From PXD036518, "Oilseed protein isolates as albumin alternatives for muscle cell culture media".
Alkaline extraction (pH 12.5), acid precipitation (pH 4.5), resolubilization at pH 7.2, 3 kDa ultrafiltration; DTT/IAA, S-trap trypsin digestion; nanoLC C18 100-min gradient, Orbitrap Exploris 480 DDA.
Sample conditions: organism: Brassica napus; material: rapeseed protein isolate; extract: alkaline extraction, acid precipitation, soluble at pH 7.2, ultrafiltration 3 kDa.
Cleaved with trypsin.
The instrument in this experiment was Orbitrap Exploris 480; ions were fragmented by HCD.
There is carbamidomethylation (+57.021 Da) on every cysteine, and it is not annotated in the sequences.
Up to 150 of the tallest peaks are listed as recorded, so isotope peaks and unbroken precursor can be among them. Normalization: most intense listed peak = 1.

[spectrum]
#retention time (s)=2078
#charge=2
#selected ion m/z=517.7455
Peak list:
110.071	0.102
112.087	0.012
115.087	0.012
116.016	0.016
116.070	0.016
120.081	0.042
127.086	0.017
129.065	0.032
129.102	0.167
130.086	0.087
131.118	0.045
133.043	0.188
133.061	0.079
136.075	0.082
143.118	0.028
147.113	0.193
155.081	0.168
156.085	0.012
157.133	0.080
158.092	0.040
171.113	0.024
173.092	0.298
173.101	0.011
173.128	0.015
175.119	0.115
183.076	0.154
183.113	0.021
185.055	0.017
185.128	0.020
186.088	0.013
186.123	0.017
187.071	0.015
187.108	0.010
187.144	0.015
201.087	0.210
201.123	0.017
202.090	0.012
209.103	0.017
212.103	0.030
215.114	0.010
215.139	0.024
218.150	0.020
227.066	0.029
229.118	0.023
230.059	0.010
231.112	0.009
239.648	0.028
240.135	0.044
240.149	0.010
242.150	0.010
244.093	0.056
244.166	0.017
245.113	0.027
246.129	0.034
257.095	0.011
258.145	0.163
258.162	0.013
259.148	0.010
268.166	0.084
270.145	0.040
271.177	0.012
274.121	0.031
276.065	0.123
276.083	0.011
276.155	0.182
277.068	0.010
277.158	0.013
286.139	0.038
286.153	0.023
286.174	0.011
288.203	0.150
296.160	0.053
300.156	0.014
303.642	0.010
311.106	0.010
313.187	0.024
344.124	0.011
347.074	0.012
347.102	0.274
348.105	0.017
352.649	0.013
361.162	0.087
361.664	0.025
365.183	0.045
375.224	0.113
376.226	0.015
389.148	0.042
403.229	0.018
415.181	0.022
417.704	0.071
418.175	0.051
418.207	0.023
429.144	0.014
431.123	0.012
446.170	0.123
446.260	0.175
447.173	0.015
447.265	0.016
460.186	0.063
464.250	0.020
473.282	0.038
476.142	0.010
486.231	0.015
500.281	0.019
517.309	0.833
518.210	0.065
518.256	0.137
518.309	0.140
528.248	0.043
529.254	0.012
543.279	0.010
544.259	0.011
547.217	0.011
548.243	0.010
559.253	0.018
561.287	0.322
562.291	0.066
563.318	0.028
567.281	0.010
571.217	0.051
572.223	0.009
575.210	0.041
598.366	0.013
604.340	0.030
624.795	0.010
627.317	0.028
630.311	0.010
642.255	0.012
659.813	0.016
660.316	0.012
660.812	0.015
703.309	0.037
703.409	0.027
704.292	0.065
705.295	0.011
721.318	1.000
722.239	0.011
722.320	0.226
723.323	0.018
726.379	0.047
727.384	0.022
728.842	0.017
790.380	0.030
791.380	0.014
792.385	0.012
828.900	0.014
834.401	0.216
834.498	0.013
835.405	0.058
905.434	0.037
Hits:
* EAICDAVEK | 0.99
Modifications: only the fixed ones; Theoretical neutral mass: 1033.4750 Da; Mass error: +1.4 ppm; Matched intensity: 60%; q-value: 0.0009
Peak identities: 129.102 y1-18; 130.086 y1-17; 133.043 C(cam) immonium; 143.118 internal-AV-28; 147.113 y1; 157.133 internal-AI-28; 171.113 internal-AV; 173.092 a2; 183.076 b2-18; 185.128 internal-AI; 187.071 internal-DA; 201.087 b2; 201.123 internal-VE-28; 202.090 b2 isotope; 229.118 internal-VE; 246.129 internal-IC-28; 258.145 y2-18; 259.148 y2-18 isotope; 274.121 internal-IC; 276.065 internal-CD; 276.155 y2; 277.068 internal-CD isotope; 277.158 y2 isotope; 286.139 internal-DAV; 286.174 a3; 296.160 b3-18; 300.156 internal-AVE; 347.102 internal-CDA; 348.105 internal-CDA isotope; 352.649 y6-17^2; 361.162 y6^2; 361.664 y6^2 isotope; 375.224 y3; 376.226 y3 isotope; 389.148 internal-ICD; 415.181 internal-DAVE; 417.704 y7^2; 418.207 y7^2 isotope; 446.170 internal-CDAV; 446.260 y4; 447.173 internal-CDAV isotope; 447.265 y4 isotope; 460.186 internal-AICD; 543.279 y5-18; 544.259 y5-17; 561.287 y5; 562.291 y5 isotope; 571.217 b5-18; 572.223 b5-18 isotope; 642.255 b6-18; 703.309 y6-18; 704.292 y6-17; 705.295 y6-17 isotope; 721.318 y6; 722.320 y6 isotope; 723.323 y6 2nd isotope; 834.401 y7; 835.405 y7 isotope; 905.434 y8